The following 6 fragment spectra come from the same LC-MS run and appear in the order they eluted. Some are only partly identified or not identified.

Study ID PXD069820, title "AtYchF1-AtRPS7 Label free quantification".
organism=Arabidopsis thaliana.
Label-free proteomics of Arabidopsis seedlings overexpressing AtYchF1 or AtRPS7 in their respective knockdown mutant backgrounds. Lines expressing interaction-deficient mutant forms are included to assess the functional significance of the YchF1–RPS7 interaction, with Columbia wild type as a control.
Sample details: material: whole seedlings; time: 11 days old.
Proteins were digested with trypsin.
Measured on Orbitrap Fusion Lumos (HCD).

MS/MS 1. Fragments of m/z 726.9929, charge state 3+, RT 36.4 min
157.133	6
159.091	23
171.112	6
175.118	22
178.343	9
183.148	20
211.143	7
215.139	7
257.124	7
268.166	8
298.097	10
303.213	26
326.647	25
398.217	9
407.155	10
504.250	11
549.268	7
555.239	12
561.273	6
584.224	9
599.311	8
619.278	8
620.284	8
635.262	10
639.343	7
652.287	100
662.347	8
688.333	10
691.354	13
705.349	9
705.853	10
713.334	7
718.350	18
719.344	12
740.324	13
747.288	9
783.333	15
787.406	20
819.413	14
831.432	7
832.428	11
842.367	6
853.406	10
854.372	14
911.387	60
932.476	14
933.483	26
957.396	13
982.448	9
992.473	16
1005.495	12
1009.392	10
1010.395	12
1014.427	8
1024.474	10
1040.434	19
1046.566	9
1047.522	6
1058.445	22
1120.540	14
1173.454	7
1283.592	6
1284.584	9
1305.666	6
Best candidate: FIHEGEEDTPIGAMPGC[+57.0215]YR (confident)
PTMs: carbamidomethylation on C17; Elemental formula: C94H139N25O31S2; Theoretical neutral mass: 2177.9510 Da
Fragment matches:
157.133	6	unknown
159.091	23	unknown
171.112	6	unknown
175.118	22	y1
178.343	9	unknown
183.148	20	unknown
211.143	7	unknown
215.139	7	unknown
257.124	7	unknown
268.166	8	PIG internal
298.097	10	unknown
303.213	26	unknown
326.647	25	y5^2
398.217	9	b3
407.155	10	unknown
504.250	11	unknown
549.268	7	unknown
555.239	12	y4
561.273	6	y10^2
584.224	9	unknown
599.311	8	unknown
619.278	8	unknown
620.284	8	unknown
635.262	10	y5-NH3
639.343	7	unknown
652.287	100	y5
662.347	8	unknown
688.333	10	unknown
691.354	13	unknown
705.349	9	unknown
705.853	10	unknown
713.334	7	b6
718.350	18	unknown
719.344	12	unknown
740.324	13	unknown
747.288	9	unknown
783.333	15	y6
787.406	20	unknown
819.413	14	unknown
831.432	7	unknown
832.428	11	unknown
842.367	6	b7
853.406	10	unknown
854.372	14	y7
911.387	60	y8
932.476	14	unknown
933.483	26	unknown
957.396	13	b8
982.448	9	unknown
992.473	16	unknown
1005.495	12	unknown
1009.392	10	unknown
1010.395	12	unknown
1014.427	8	unknown
1024.474	10	y9
1040.434	19	b9-H2O
1046.566	9	unknown
1047.522	6	unknown
1058.445	22	b9
1120.540	14	unknown
1173.454	7	unknown
1283.592	6	unknown
1284.584	9	unknown
1305.666	6	unknown

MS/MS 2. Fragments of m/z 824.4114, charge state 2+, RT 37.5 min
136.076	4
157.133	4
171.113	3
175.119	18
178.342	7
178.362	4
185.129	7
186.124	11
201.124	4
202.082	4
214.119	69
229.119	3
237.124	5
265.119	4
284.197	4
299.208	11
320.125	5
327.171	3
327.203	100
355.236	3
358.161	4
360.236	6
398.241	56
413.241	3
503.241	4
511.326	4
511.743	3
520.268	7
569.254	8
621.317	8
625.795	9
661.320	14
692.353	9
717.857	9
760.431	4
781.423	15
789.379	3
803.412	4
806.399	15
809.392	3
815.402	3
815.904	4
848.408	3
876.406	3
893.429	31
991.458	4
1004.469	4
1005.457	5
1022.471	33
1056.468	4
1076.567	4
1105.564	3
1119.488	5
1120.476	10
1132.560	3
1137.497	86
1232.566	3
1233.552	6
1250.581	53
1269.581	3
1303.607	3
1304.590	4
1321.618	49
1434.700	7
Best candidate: [+43.0058]-GILAIDESNATC[+57.0215]GKR (probable)
PTMs: carbamylation on the N-terminus and carbamidomethylation on C12; Elemental formula: C66H114N22O25S; Theoretical neutral mass: 1646.8046 Da
Fragment matches:
136.076	4	unknown
157.133	4	LA-CO internal
171.113	3	unknown
175.119	18	y1
178.342	7	unknown
178.362	4	unknown
185.129	7	LA internal
186.124	11	a2
201.124	4	ID-CO internal
202.082	4	SN internal
214.119	69	b2
229.119	3	ID internal
237.124	5	unknown
265.119	4	unknown
284.197	4	unknown
299.208	11	a3
320.125	5	unknown
327.171	3	unknown
327.203	100	b3
355.236	3	unknown
358.161	4	IDE internal
360.236	6	y3
398.241	56	b4
413.241	3	LAID internal
503.241	4	y4-NH3
511.326	4	b5
511.743	3	y9^2
520.268	7	y4
569.254	8	y10^2
621.317	8	y5
625.795	9	y11^2
661.320	14	y12^2
692.353	9	y6
717.857	9	y13^2
760.431	4	unknown
781.423	15	unknown
789.379	3	unknown
803.412	4	unknown
806.399	15	y7
809.392	3	unknown
815.402	3	prec-H2O^2
815.904	4	prec-NH3^2
848.408	3	unknown
876.406	3	y8-NH3
893.429	31	y8
991.458	4	unknown
1004.469	4	y9-H2O
1005.457	5	unknown
1022.471	33	y9
1056.468	4	unknown
1076.567	4	unknown
1105.564	3	unknown
1119.488	5	y10-H2O
1120.476	10	y10-NH3
1132.560	3	unknown
1137.497	86	y10
1232.566	3	y11-H2O
1233.552	6	y11-NH3
1250.581	53	y11
1269.581	3	unknown
1303.607	3	y12-H2O
1304.590	4	y12-NH3
1321.618	49	y12
1434.700	7	y13

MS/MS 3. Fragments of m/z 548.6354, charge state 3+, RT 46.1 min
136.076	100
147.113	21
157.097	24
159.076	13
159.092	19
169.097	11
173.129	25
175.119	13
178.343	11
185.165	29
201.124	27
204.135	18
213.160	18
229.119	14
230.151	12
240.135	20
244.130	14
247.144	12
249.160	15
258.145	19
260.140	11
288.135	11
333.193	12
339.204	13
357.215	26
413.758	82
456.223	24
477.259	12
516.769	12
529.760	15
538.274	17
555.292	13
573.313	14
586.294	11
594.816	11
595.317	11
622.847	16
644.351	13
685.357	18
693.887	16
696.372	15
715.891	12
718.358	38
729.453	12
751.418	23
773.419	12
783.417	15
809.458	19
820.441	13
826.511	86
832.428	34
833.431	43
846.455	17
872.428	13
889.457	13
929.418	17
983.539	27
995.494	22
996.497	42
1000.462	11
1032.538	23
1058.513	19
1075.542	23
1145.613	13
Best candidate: VGSIVIWK[+43.0058]YVHDGK (probable)
PTMs: carbamylation on K8; Elemental formula: C77H118N20O20; Theoretical neutral mass: 1642.8831 Da
Fragment matches:
136.076	100	immonium Y
147.113	21	y1
157.097	24	b2
159.076	13	unknown
159.092	19	immonium W
169.097	11	unknown
173.129	25	unknown
175.119	13	unknown
178.343	11	unknown
185.165	29	unknown
201.124	27	unknown
204.135	18	y2
213.160	18	unknown
229.119	14	unknown
230.151	12	unknown
240.135	20	GSI-H2O internal
244.130	14	b3
247.144	12	unknown
249.160	15	unknown
258.145	19	GSI internal
260.140	11	unknown
288.135	11	unknown
333.193	12	unknown
339.204	13	b4-H2O
357.215	26	b4
413.758	82	unknown
456.223	24	y4
477.259	12	unknown
516.769	12	unknown
529.760	15	y8-NH3^2
538.274	17	y8^2
555.292	13	y5
573.313	14	unknown
586.294	11	y9-NH3^2
594.816	11	y9^2
595.317	11	y9^2+i
622.847	16	unknown
644.351	13	y10^2
685.357	18	unknown
693.887	16	unknown
696.372	15	unknown
715.891	12	unknown
718.358	38	y6
729.453	12	unknown
751.418	23	unknown
773.419	12	unknown
783.417	15	unknown
809.458	19	unknown
820.441	13	unknown
826.511	86	unknown
832.428	34	unknown
833.431	43	unknown
846.455	17	unknown
872.428	13	y7-NH3
889.457	13	y7
929.418	17	unknown
983.539	27	unknown
995.494	22	unknown
996.497	42	unknown
1000.462	11	unknown
1032.538	23	unknown
1058.513	19	y8-NH3
1075.542	23	y8
1145.613	13	unknown

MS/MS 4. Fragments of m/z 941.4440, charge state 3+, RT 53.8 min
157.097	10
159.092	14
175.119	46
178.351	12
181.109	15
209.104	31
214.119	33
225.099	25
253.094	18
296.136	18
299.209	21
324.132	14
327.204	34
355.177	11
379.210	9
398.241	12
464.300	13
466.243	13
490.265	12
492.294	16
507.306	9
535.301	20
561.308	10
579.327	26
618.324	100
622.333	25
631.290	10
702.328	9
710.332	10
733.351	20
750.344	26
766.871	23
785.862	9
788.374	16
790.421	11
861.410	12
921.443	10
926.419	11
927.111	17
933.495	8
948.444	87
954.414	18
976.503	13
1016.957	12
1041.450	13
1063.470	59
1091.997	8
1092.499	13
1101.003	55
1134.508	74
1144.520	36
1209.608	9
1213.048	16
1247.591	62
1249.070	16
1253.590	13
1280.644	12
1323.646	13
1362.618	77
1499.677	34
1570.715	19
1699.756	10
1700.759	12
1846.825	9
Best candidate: [+43.0058]-IGIAHSPAWFEAHDLADSQDGASIDR (probable)
PTMs: carbamylation on the N-terminus; Elemental formula: C122H180N36O42; Theoretical neutral mass: 2821.3056 Da
Fragment matches:
157.097	10	b1
159.092	14	immonium W
175.119	46	y1
178.351	12	unknown
181.109	15	AH-CO internal
209.104	31	AH internal
214.119	33	b2
225.099	25	HS internal
253.094	18	HD internal
296.136	18	AHS internal
299.209	21	a3
324.132	14	AHD internal
327.204	34	b3
355.177	11	PAW internal
379.210	9	GIAH internal
398.241	12	b4
464.300	13	unknown
466.243	13	unknown
490.265	12	y4
492.294	16	unknown
507.306	9	a5
535.301	20	b5
561.308	10	unknown
579.327	26	unknown
618.324	100	y6
622.333	25	b6
631.290	10	PAWFE internal
702.328	9	PAWFEA internal
710.332	10	unknown
733.351	20	y7
750.344	26	y14^2
766.871	23	unknown
785.862	9	y15^2
788.374	16	b14^2
790.421	11	b8
861.410	12	y8
921.443	10	unknown
926.419	11	unknown
927.111	17	unknown
933.495	8	unknown
948.444	87	y9
954.414	18	unknown
976.503	13	b9
1016.957	12	y18^2
1041.450	13	unknown
1063.470	59	y10
1091.997	8	y20-H2O^2
1092.499	13	y20-NH3^2
1101.003	55	y20^2
1134.508	74	y11
1144.520	36	y21^2
1209.608	9	unknown
1213.048	16	y22^2
1247.591	62	y12
1249.070	16	unknown
1253.590	13	unknown
1280.644	12	unknown
1323.646	13	b12
1362.618	77	y13
1499.677	34	y14
1570.715	19	y15
1699.756	10	y16
1700.759	12	y16+i
1846.825	9	y17

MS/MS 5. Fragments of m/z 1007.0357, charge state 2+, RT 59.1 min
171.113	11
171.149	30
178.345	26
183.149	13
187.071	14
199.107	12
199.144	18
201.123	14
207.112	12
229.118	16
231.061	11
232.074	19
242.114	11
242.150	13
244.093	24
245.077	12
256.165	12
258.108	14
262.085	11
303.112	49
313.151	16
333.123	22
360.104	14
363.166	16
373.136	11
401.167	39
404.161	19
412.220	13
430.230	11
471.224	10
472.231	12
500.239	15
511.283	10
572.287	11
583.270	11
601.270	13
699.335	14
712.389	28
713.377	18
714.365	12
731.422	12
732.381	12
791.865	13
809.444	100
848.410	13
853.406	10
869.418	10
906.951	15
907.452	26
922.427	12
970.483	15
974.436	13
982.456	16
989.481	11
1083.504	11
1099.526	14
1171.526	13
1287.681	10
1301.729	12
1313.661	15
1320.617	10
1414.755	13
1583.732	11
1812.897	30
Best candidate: [+43.0058]-VLQNDIDLLHPPPELEK (possible)
Fragment matches:
171.113	11	unknown
171.149	30	unknown
178.345	26	unknown
183.149	13	unknown
187.071	14	unknown
199.107	12	unknown
199.144	18	unknown
201.123	14	unknown
207.112	12	unknown
229.118	16	unknown
231.061	11	unknown
232.074	19	unknown
242.114	11	unknown
242.150	13	unknown
244.093	24	unknown
245.077	12	unknown
256.165	12	b2
258.108	14	unknown
262.085	11	unknown
303.112	49	unknown
313.151	16	unknown
333.123	22	unknown
360.104	14	unknown
363.166	16	unknown
373.136	11	unknown
401.167	39	unknown
404.161	19	unknown
412.220	13	unknown
430.230	11	unknown
471.224	10	unknown
472.231	12	unknown
500.239	15	unknown
511.283	10	unknown
572.287	11	unknown
583.270	11	unknown
601.270	13	unknown
699.335	14	unknown
712.389	28	y6
713.377	18	unknown
714.365	12	unknown
731.422	12	unknown
732.381	12	unknown
791.865	13	unknown
809.444	100	y7
848.410	13	unknown
853.406	10	unknown
869.418	10	unknown
906.951	15	unknown
907.452	26	unknown
922.427	12	unknown
970.483	15	unknown
974.436	13	unknown
982.456	16	unknown
989.481	11	unknown
1083.504	11	unknown
1099.526	14	unknown
1171.526	13	unknown
1287.681	10	y11
1301.729	12	unknown
1313.661	15	unknown
1320.617	10	unknown
1414.755	13	unknown
1583.732	11	unknown
1812.897	30	unknown

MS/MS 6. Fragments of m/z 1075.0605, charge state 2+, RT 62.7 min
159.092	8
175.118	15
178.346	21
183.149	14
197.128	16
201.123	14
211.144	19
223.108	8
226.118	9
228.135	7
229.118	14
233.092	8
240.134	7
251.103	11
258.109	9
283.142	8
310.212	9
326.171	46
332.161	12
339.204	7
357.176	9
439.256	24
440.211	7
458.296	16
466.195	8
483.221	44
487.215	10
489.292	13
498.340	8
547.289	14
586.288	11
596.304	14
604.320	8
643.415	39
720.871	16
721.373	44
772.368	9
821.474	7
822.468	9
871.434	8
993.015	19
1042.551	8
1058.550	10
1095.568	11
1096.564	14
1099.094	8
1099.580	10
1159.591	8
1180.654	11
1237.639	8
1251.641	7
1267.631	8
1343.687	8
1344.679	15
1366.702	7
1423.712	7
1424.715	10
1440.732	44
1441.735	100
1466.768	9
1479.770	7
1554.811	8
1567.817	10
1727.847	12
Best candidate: [+43.0058]-NPLDLLPPSPMVLDDWKR (unlikely)
Fragment matches:
159.092	8	immonium W
175.118	15	y1
178.346	21	unknown
183.149	14	unknown
197.128	16	unknown
201.123	14	unknown
211.144	19	unknown
223.108	8	unknown
226.118	9	unknown
228.135	7	unknown
229.118	14	unknown
233.092	8	unknown
240.134	7	unknown
251.103	11	unknown
258.109	9	unknown
283.142	8	unknown
310.212	9	unknown
326.171	46	PLD internal
332.161	12	unknown
339.204	7	unknown
357.176	9	unknown
439.256	24	PLDL internal
440.211	7	unknown
458.296	16	unknown
466.195	8	b4-NH3
483.221	44	b4
487.215	10	unknown
489.292	13	y3
498.340	8	unknown
547.289	14	unknown
586.288	11	unknown
596.304	14	b5
604.320	8	y4
643.415	39	unknown
720.871	16	y12^2
721.373	44	unknown
772.368	9	unknown
821.474	7	unknown
822.468	9	unknown
871.434	8	unknown
993.015	19	unknown
1042.551	8	unknown
1058.550	10	unknown
1095.568	11	unknown
1096.564	14	unknown
1099.094	8	unknown
1099.580	10	unknown
1159.591	8	y9
1180.654	11	unknown
1237.639	8	unknown
1251.641	7	unknown
1267.631	8	unknown
1343.687	8	y11
1344.679	15	unknown
1366.702	7	unknown
1423.712	7	y12-NH3
1424.715	10	y12-NH3+i
1440.732	44	y12
1441.735	100	unknown
1466.768	9	unknown
1479.770	7	unknown
1554.811	8	unknown
1567.817	10	unknown
1727.847	12	unknown